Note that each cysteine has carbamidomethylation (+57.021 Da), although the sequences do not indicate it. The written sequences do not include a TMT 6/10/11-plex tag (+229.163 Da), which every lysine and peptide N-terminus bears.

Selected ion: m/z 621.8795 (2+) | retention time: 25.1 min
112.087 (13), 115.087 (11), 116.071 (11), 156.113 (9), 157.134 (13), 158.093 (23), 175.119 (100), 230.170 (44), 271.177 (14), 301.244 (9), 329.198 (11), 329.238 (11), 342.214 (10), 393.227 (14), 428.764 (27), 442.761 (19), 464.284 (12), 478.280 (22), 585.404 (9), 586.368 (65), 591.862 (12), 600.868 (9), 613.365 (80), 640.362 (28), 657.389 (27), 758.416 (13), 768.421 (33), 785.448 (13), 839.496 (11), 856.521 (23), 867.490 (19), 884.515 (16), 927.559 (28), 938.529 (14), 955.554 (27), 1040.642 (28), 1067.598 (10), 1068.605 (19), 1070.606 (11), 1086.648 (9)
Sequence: VRGDAGVALR
Match confidence: 0.99
Also possible: none
Modifications: only the fixed ones | Calculated mass: 1241.7407 Da | Mass error: +3.0 ppm | Matched intensity: 76% | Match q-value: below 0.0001 | Species: Mus musculus | Order taken from the database: G3-D4, A5-G6
Matched peaks:
  112.09 R-NH3 immonium
  158.09 y1-NH3
  175.12 y1
  230.17 cleaved tag
  271.18 y2-NH3
  301.24 a1
  329.24 b1
  342.21 y3-NH3
  393.23 b6 2+
  442.76 b7 2+
  478.28 b8 2+
  586.37 y6
  613.37 precursor-NH3 2+
  640.36 b4-NH3
  657.39 b4
  758.42 y8
  768.42 b6-NH3
  785.45 b6
  856.52 a7
  867.49 b7-NH3
  884.52 b7
  927.56 a8
  938.53 b8-NH3
  955.55 b8

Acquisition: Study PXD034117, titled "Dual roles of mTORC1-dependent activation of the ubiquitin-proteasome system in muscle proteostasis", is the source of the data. Sample: Mus musculus. The sample: material: skeletal muscle. The digest was prepared with trypsin. The mass spectrometer used for acquisition was Q Exactive HF.